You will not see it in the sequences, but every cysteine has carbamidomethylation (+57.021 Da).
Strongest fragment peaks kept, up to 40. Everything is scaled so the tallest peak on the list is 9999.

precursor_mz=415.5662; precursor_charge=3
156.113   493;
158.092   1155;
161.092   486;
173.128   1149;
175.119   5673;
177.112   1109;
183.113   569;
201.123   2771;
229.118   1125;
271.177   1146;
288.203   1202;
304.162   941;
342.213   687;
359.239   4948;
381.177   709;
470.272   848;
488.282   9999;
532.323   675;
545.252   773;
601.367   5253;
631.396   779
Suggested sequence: LDSTQVLEAIR - 99%
Formula: C53H93N15O19; Monoisotopic mass: 1243.6772 Da; Precursor mass error: -0.4 ppm; Share of listed intensity explained: 84%; Cleavages seen: 7 of 10; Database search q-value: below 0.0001; Protein: Cation transporter (CAZ10_19680, A0A073A2Y9); Position in protein: 46-56; Taxon: Pseudomonas aeruginosa; Neutral mass: 1243.677 Da
Peak identities:
mz,ion
488.282,y4
175.119,y1
601.367,y5
359.239,y3
201.123,a2
288.203,y2
158.092,y1-NH3
271.177,y2-NH3
229.118,b2
470.272,y4-H2O
545.252,b5
342.213,y3-NH3

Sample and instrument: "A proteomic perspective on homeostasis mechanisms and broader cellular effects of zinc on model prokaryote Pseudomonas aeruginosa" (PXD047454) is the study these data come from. Sampled organism(s): Pseudomonas aeruginosa PAO1. Sample details: material: cells; medium: M9 minimal medium; time: 16 h (mid-log phase). The digestion used trypsin. The mass spectrometer used for acquisition was Q Exactive.